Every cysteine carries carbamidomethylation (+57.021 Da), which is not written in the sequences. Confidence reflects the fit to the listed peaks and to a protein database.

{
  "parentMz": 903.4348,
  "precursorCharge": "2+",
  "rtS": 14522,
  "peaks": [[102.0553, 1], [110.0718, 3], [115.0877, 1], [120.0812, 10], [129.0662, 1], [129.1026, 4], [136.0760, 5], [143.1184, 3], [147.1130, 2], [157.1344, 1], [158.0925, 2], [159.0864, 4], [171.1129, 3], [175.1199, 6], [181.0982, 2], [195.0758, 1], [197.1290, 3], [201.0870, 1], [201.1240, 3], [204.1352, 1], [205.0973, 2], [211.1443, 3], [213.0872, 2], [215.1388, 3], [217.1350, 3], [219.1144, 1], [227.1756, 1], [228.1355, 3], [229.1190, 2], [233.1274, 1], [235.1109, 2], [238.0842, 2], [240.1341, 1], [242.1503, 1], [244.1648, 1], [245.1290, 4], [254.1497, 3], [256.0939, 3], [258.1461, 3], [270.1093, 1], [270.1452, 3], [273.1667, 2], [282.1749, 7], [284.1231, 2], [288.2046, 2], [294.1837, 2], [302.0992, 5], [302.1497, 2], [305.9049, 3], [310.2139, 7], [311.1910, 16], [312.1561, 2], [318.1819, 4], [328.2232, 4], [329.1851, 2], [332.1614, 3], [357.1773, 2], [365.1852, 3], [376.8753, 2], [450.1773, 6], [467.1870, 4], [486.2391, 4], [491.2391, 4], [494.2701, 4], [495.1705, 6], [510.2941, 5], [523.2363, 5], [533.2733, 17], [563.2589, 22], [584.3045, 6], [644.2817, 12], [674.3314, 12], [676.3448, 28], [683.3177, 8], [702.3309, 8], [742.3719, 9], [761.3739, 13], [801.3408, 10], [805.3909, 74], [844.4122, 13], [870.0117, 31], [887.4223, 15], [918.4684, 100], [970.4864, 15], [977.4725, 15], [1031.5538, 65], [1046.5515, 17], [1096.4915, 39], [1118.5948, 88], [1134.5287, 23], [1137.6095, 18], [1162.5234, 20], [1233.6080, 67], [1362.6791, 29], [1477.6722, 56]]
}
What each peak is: 102.0553 is imm. E, 143.1184 is a_2, 158.0925 is y_1-NH3, 171.1129 is b_2, 175.1199 is y_1, 201.1240 is internal-SL, 227.1756 is internal-LI, 228.1355 is b_3, 329.1851 is b_4, 450.1773 is y_3, 563.2589 is y_4, 676.3448 is y_5, 805.3909 is y_6, 918.4684 is y_7, 1031.5538 is y_8, 1118.5948 is y_9, 1233.6080 is y_10, 1362.6791 is y_11, 1477.6722 is y_12
Candidate: GLGTDEDSLIEIICS[Formyl]R - 0.90
Mods: formylation on S15
Theoretical neutral mass: 1804.8513 Da
Explained intensity: 54%
Cleavages seen: 13 of 15
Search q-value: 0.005
Neutral mass: 1804.855 Da
Order not shown by the fragments: G1-L2, C14-S15

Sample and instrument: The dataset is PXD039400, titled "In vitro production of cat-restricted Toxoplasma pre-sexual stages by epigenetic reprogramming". The study's record names Homo sapiens and Toxoplasma gondii RH. Sample conditions: strain: RH AP2XII-1 mAID / AP2XI-2 mAID; material: infected human foreskin fibroblast cells; genotype: AP2XII-1 and AP2XI-2 conditional double knockdown (auxin-inducible degron); treatment: indole-3-acetic acid (AP2 depletion); time: 48 h; medium: DMEM with 10% fetal bovine serum. Enzymatic digestion was performed using trypsin. The spectra were recorded on Q Exactive HF.